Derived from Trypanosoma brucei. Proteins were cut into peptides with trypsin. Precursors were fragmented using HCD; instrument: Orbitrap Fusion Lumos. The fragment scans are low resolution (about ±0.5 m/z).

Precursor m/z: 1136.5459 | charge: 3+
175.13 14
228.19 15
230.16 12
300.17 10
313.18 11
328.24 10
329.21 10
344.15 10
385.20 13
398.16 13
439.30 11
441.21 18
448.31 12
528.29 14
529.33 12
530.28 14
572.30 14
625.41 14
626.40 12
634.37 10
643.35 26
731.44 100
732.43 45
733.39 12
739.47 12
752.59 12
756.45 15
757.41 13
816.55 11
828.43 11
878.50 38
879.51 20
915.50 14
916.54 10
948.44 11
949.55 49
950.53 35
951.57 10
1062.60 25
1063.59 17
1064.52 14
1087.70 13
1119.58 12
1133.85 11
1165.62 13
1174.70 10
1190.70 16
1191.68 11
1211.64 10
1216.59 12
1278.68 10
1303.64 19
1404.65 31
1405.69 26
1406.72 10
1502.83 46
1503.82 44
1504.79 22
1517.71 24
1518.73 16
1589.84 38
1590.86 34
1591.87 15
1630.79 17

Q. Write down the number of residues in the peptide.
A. 34 residues in total.

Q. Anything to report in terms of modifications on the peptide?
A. No, none.

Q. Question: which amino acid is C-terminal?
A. Arginine (R)

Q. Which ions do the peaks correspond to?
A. y1 = 175.13; y4 = 448.31; y5 = 634.37; y6 = 731.44; y7 = 878.50; y8 = 949.55; y9 = 1062.60; y10 = 1190.70; y13 = 1502.83; y14 = 1589.84; b3 = 300.17; b6 = 572.30; b8 = 816.55; b9 = 915.50; b11 = 1087.70; b12 = 1174.70; y6 iso1 = 732.43; y7 iso1 = 879.51; b9 iso1 = 916.54; y8 iso1 = 950.53; y9 iso1 = 1063.59; y10 iso1 = 1191.68; y13 iso1 = 1503.82; y14 iso1 = 1590.86

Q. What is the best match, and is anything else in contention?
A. LDASKGEDVTASGGDGASTVSPSQQIAFPWSADR, probability 0.99